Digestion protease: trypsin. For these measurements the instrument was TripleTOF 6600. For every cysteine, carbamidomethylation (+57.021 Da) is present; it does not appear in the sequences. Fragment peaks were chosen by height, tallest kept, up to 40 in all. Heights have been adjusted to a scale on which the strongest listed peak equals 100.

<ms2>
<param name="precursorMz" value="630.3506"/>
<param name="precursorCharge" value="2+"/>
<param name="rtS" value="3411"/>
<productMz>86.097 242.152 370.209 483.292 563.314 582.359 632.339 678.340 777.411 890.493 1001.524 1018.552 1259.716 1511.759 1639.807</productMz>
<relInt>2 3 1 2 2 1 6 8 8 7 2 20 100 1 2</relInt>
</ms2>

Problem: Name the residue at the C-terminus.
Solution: R, arginine.

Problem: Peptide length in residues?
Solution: Residues: 11.

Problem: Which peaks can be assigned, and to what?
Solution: y5 at 563.314 | y6 +D at 678.340 | y7 +V at 777.411 | y8 +L at 890.493 | y9 +Q at 1018.552 | b2 +LQ at 242.152 | b3 +Q at 370.209 | b4 +L at 483.292 | b5 +V at 582.359 | y9-NH3 at 1001.524 | imm(L/I) at 86.097

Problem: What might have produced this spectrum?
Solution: LQQLVDSTLSR
Estimated probability: 0.99
Other candidates: none